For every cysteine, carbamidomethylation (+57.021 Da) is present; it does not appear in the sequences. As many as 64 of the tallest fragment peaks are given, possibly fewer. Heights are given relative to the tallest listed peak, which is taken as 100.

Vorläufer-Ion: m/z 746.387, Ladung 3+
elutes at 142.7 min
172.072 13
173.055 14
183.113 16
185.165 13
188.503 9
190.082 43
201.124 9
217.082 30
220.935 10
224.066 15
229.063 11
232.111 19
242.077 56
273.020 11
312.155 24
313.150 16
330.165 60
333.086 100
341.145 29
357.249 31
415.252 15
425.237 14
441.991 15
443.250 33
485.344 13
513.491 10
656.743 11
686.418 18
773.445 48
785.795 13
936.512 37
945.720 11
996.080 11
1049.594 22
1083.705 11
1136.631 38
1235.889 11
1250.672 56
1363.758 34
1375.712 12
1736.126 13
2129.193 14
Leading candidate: DGCVLSELINSLYSSNKPIK
How sure: confident, 99%
Modified residues: only the fixed ones
Formula: C97H161N25O33S
Cleavages seen: 11 of 19
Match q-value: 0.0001
Stretches of unproven order: D1-G2, V4-L8, S15-N16, P18-K20
Fragment ions:
b2 173.055
internal-LS-H2O 183.113
internal-LS 201.124
internal-SE 217.082
internal-LSE-H2O 312.155
internal-LSE 330.165
b3 333.086
y3 357.249
internal-LSEL 443.250
y4 485.344
y6 686.418
y7 773.445
y8 936.512
y9 1049.594
y10 1136.631
y11 1250.672
y12 1363.758

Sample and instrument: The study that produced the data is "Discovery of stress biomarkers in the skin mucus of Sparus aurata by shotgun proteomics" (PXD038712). The origin of the sample is Sparus aurata. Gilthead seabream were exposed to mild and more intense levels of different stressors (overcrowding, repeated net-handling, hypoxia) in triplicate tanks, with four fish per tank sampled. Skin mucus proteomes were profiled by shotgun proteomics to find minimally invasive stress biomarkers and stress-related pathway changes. Conditions of this sample: material: skin mucus; treatment: hypoxia. Digestion was done with trypsin. Source instrument: Q Exactive.